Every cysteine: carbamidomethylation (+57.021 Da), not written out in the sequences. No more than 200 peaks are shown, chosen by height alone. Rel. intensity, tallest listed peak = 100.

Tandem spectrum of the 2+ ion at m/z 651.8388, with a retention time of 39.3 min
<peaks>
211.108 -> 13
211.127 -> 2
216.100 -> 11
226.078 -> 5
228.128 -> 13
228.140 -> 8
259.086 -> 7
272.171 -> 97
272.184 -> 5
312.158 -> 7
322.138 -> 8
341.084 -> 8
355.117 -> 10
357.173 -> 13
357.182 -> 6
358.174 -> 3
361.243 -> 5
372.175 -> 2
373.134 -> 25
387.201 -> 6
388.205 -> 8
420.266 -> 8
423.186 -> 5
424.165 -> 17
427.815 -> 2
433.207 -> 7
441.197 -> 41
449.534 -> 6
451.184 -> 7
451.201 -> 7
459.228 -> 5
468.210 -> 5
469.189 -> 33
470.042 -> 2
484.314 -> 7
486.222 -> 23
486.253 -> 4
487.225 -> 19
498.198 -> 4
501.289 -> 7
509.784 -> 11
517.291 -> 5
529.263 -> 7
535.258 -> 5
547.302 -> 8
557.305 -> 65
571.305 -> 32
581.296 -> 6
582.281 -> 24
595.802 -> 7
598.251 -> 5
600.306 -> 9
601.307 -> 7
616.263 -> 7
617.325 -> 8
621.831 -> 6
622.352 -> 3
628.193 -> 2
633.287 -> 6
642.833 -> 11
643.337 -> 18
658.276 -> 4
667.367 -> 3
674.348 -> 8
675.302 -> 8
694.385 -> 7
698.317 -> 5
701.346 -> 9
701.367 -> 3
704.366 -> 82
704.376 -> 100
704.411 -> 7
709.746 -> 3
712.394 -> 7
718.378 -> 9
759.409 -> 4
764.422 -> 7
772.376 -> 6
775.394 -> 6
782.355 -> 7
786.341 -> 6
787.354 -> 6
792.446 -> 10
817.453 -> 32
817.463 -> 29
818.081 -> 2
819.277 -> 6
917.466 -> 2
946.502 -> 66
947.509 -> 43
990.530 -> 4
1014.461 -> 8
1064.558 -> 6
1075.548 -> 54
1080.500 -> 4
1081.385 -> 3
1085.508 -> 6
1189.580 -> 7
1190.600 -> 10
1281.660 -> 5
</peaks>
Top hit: LNEEIFGLDPR
How sure: 99%
Next best: n/a
Formula: C58H91N15O19
Theoretical neutral mass: 1301.6616 Da
Mass error: +1.1 ppm
Intensity explained: 51%
Bonds covered: 8 of 10
Taxon: Brucella abortus
Observed mass: 1301.663 Da
Fragment matches:
211.11  b2-NH3
272.17  y2
357.17  b3
358.17  b3 isotope
372.18  int EEI
373.13  int NEE
387.20  y3
433.21  int FGLD
468.21  b4-H2O
469.19  b4-NH3
486.22  b4
529.26  y9-H2O++
557.31  y5
581.30  b5-H2O
582.28  b5-NH3
642.83  precursor-H2O++
643.34  precursor-NH3++
704.38  y6
817.45  y7
946.50  y8
947.51  y8 isotope
1014.46  b9-NH3
1075.55  y9
1189.58  y10

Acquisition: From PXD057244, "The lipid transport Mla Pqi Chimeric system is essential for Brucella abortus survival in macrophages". The origin of the sample is Brucella abortus. Sample conditions: material: cell lysate; extract: Strep-tag affinity pull-down of MpcA (MagStrep XT beads). The digestion used trypsin. Instrument of acquisition: timsTOF Pro.